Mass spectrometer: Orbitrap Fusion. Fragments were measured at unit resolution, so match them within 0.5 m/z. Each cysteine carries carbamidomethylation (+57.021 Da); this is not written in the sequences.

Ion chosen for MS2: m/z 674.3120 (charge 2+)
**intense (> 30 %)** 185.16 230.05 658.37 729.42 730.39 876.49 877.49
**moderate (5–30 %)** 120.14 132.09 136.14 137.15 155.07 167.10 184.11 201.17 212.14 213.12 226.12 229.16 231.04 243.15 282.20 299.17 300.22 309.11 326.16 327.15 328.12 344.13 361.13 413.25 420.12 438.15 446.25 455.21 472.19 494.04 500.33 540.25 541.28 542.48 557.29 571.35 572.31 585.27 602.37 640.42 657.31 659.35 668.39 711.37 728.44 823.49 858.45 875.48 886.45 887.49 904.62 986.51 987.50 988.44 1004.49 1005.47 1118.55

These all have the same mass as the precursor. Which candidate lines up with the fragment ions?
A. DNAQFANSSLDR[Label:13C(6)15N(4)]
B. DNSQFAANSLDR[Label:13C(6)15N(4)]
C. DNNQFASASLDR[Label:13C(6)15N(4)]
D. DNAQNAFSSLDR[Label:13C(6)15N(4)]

Answer: C
Matched b and y fragment ions: 6 for A, 6 for B, 13 for C and 6 for D.

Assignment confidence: 99%
Fragment assignments: 120.14 [imm F], 167.10 [y1-H2O], 185.16 [y1], 212.14 [b2-H2O], 230.05 [b2], 282.20 [y2-H2O], 300.22 [y2], 326.16 [b3-H2O], 327.15 [b3-NH3], 344.13 [b3], 413.25 [y3], 455.21 [b4-NH3], 472.19 [b4], 500.33 [y4], 571.35 [y5], 572.31 [y5 isotope], 602.37 [b5-NH3], 640.42 [y6-H2O], 658.37 [y6], 659.35 [y6 isotope], 711.37 [y7-H2O], 729.42 [y7], 730.39 [y7 isotope], 858.45 [y8-H2O], 876.49 [y8], 877.49 [y8 isotope], 986.51 [y9-H2O], 987.50 [y9-NH3], 988.44 [y9-NH3 isotope], 1004.49 [y9], 1005.47 [y9 isotope], 1118.55 [y10]